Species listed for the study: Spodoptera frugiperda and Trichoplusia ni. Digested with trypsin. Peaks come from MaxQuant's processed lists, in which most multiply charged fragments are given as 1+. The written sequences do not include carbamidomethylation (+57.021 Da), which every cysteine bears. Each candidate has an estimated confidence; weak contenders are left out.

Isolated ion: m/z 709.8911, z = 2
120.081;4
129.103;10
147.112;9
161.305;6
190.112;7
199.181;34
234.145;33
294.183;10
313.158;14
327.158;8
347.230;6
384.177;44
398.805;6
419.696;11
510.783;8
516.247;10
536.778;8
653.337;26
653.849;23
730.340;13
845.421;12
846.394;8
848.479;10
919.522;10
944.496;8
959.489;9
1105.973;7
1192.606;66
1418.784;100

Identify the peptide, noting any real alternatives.
ILGDTAHHVQISK (confident)

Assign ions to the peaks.
  147.11 y1 +K
  234.15 y2 +S
  347.23 y3 +I
  848.48 y7
  919.52 y8 +A
  510.78 y9++ +T
  1192.61 y11 +GD
  653.34 y12++ +L
  845.42 b8
  944.50 b9 +V
  536.78 b10++ +Q
  129.10 y1-H2O
  199.18 a2
  1418.78 p

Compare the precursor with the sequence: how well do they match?
-0.1 ppm, based on a calculated m/z of 709.8912.